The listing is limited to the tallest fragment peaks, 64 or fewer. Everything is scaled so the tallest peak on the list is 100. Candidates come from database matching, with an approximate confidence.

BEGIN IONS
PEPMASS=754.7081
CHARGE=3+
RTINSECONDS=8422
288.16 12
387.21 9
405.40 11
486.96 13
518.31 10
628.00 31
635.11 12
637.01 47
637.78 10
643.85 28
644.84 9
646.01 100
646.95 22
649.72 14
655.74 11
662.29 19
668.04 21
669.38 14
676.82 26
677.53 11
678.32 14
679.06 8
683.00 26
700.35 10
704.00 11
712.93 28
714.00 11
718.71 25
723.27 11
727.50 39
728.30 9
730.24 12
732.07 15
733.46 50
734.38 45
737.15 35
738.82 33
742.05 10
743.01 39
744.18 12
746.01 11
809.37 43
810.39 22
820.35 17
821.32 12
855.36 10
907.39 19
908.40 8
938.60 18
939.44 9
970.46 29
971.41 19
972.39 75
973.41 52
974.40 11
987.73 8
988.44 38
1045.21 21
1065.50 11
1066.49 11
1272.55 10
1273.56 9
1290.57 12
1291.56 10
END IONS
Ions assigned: 288.16 = y2 | 387.21 = y3 | 518.31 = y4 | 628.00 = b9++ | 646.01 = y12++ | 662.29 = b4 | 669.38 = b10-H2O++ | 678.32 = b10++ | 712.93 = b11-H2O++ | 727.50 = y13++ | 733.46 = y6 | 809.37 = b5 | 810.39 = b5 M+1 | 820.35 = y7 | 907.39 = y8 | 908.40 = y8 M+1 | 938.60 = b15++ | 972.39 = b6 | 973.41 = b6 M+1 | 988.44 = b16++ | 1065.50 = y10 | 1272.55 = y12-H2O | 1273.56 = y12-H2O M+1 | 1290.57 = y12 | 1291.56 = y12 M+1
Likeliest peptide: [TMT6plex]-TPSFM[Oxidation]YPQGTSSSQMVLR 99%
Mods: a TMT 6/10/11-plex tag on the N-terminus and oxidation on M5 | Calculated monoisotopic mass: 2261.1023 Da | Mass error: +0.1 ppm | Share of listed intensity explained: 49% | Backbone bonds with an ion: 11 of 17 | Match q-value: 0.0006 | Taxon: Mus musculus

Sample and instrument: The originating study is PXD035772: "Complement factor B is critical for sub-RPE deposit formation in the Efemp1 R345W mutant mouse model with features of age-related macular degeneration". Origin (species): Mus musculus. The study tests whether alternative complement pathway factor B (Cfb) is needed for sub-RPE deposit formation in Efemp1 R345W knock-in mice, a model with features of age-related macular degeneration. Eye proteomes from aged mice of different genotypes were compared by TMT11 multiplexed quantitative proteomics. All runs are fractions of one pooled labelled sample. The digesting enzyme was trypsin. The mass spectrometer used was Orbitrap Fusion Lumos, with CID as the fragmentation method. Expect fragment mass errors of up to 0.5 m/z.